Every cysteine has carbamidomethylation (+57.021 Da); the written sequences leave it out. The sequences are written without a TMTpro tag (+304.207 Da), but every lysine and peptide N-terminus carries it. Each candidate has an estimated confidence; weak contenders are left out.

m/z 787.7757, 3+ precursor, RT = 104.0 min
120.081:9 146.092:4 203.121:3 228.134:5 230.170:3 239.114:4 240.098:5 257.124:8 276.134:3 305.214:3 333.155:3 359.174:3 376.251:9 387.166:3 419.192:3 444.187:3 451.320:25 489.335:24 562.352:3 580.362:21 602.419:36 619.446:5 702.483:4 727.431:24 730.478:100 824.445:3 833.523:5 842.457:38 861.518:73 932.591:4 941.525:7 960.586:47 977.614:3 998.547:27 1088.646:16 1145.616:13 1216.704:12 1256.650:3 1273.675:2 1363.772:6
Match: ALLQMVQQFGVDFEK (prob. 99%)
Mods: only the fixed ones | Chemical formula: C96[13C]14H175N21[15N]4O29S | Mass error: -0.3 ppm | Intensity explained: 94% | Cleavages seen: 14 of 14 | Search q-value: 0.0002 | From protein: Dynamin-2 (Dnm2, P39052) | Residues: 328-342 | Protein's organism: Rattus norvegicus
Peak annotations: immonium F (120.081); internal VQ (228.134); internal QQ (257.124); internal QF (276.134); cleaved tag (305.214); internal QFG (333.155); internal QMV (359.174); b1 (376.251); internal FGVD (419.192); y1 (451.320); b2 (489.335); y2-H2O (562.352); y2 (580.362); b3 (602.419); a4 (702.483); y3 (727.431); b4 (730.478); y4-H2O (824.445); a5 (833.523); y4 (842.457); b5 (861.518); a6 (932.591); y5 (941.525); b6 (960.586); y6 (998.547); b7 (1088.646); y7 (1145.616); b8 (1216.704); y8-NH3 (1256.650); y8 (1273.675); b9 (1363.772)

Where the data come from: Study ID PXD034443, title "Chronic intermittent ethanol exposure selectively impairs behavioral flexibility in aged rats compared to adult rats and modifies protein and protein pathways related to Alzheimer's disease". The sample analysed here came from Rattus norvegicus. Proteolysis: trypsin. Which instrument? Q Exactive HF.